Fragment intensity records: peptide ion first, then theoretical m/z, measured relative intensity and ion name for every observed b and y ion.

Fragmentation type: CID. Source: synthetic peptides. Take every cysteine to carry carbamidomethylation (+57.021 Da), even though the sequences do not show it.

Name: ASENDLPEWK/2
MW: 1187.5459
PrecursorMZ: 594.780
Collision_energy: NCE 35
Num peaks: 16
288.119 1 b3
333.192 10 y2
394.203 2 y6^2
402.162 3 b4
462.235 3 y3
515.746 13 y8^2
517.189 11 b5
559.287 100 y4
630.273 22 b6
672.372 15 y5
727.326 1 b7
787.398 9 y6
856.368 3 b8
901.441 14 y7
1030.484 5 y8
1042.448 5 b9

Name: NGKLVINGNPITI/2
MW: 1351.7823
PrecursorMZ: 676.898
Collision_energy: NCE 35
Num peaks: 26
233.150 31 y2
300.167 5 b3
313.205 2 b6^2
398.737 2 b8^2
413.251 10 b4
443.286 59 y4
455.759 6 b9^2
504.285 17 b10^2
512.319 77 b5
557.329 8 y5
560.827 28 b11^2
591.366 6 y11^2
611.351 98 b12^2
614.351 18 y6
619.877 14 y12^2
625.403 100 b6
728.394 66 y7
739.446 25 b7
796.468 9 b8
841.478 70 y8
910.510 89 b9
940.546 12 y9
1007.563 4 b10
1053.630 8 y10
1120.647 92 b11
1221.695 2 b12

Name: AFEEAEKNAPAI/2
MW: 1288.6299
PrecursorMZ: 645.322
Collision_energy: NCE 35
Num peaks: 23
219.113 3 b2
300.192 47 y3
348.155 2 b3
371.229 4 y4
460.211 2 b8^2
477.198 5 b4
485.272 2 y5
495.730 8 b9^2
536.269 7 y10^2
544.256 13 b10^2
548.235 9 b5
579.775 46 b11^2
609.804 4 y11^2
613.367 24 y6
677.278 12 b6
742.409 14 y7
805.373 5 b7
813.446 12 y8
919.416 6 b8
942.489 7 y9
990.453 100 b9
1071.532 4 y10
1158.543 5 b11

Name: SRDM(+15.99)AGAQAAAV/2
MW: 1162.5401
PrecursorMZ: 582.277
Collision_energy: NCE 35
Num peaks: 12
189.123 3 y2
260.160 2 y3
331.198 2 y4
452.701 8 b9^2
459.256 4 y5
488.219 46 b10^2
506.203 4 b4
523.738 100 b11^2
705.298 4 b7
833.357 7 b8
904.394 7 b9
975.431 16 b10

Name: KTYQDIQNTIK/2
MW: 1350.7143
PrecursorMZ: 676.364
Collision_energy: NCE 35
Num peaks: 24
230.150 9 b2
260.197 8 y2
361.245 13 y3
375.195 5 b6^2
393.213 6 b3
439.224 1 b7^2
475.287 25 y4
496.246 5 b8^2
521.272 7 b4
546.770 34 b9^2
561.793 11 y9^2
603.346 37 y5
612.317 4 y10^2
636.299 59 b5
716.430 74 y6
749.383 23 b6
831.457 60 y7
877.441 22 b7
959.516 40 y8
991.484 10 b8
1092.532 26 b9
1122.579 78 y9
1205.616 44 b10
1223.627 100 y10

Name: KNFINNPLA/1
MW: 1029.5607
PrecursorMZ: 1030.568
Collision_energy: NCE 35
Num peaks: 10
414.235 2 y4
503.298 4 b4
528.278 4 y5
617.341 10 b5
641.362 3 y6
731.383 40 b6
788.430 10 y7
828.436 9 b7
902.473 9 y8
941.520 100 b8

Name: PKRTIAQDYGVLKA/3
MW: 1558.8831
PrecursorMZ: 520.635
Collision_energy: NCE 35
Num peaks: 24
218.150 4 y2
242.156 3 b4^2
298.698 2 b5^2
331.234 3 y3
334.216 3 b6^2
398.245 9 b7^2
430.302 1 y4
447.240 5 y8^2
455.759 15 b8^2
483.304 1 b4
487.324 9 y5
537.291 7 b9^2
565.801 6 b10^2
596.388 2 b5
615.336 27 b11^2
650.387 11 y6
667.425 7 b6
671.878 100 b12^2
731.922 3 y13^2
735.925 2 b13^2
765.414 7 y7
795.484 2 b7
893.473 2 y8
910.510 2 b8

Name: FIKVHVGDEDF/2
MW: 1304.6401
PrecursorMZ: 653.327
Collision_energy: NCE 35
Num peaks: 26
261.160 4 b2
281.113 1 y2
313.195 4 b5^2
389.255 10 b3
391.240 2 b7^2
409.669 3 y7^2
410.156 11 y3
448.753 4 b8^2
459.204 1 y8^2
488.323 100 b4
513.274 12 b9^2
523.251 7 y9^2
525.183 5 y4
570.788 71 b10^2
579.793 19 y10^2
582.204 6 y5
625.382 25 b5
681.273 6 y6
724.450 9 b6
781.472 2 b7
818.332 4 y7
896.499 9 b8
917.400 4 y8
1025.542 2 b9
1045.495 7 y9
1140.568 4 b10

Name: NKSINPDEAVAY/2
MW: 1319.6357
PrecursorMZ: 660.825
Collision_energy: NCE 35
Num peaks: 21
243.145 2 b2
253.118 31 y2
330.177 2 b3
352.187 4 y3
423.224 4 y4
443.261 5 b4
449.717 2 b8^2
485.235 16 b9^2
534.770 31 b10^2
552.266 4 y5
557.304 43 b5
570.288 76 b11^2
603.804 3 y11^2
654.357 1 b6
764.346 45 y7
769.384 9 b7
878.389 5 y8
898.427 20 b8
969.464 25 b9
1068.532 100 b10
1139.569 16 b11

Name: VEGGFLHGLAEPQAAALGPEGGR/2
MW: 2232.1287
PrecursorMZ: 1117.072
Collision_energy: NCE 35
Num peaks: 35
515.257 6 y5
555.783 2 b11^2
572.279 21 y6
603.314 2 b6
626.818 1 y13^2
668.338 2 b13^2
685.363 13 y7
740.373 28 b7
756.400 18 y8
797.394 12 b8
815.918 13 y17^2
827.437 13 y9
872.460 2 y18^2
898.474 10 y10
910.478 30 b9
945.995 4 y19^2
974.505 5 y20^2
981.515 32 b10
1003.016 18 y21^2
1026.533 3 y11
1067.537 4 y22^2
1123.585 100 y12
1252.628 36 y13
1323.665 46 y14
1335.669 4 b13
1406.706 7 b14
1436.749 15 y15
1477.743 10 b15
1493.771 69 y16
1548.781 10 b16
1630.830 17 y17
1661.865 15 b17
1718.886 4 b18
1743.914 2 y18
1944.981 3 b20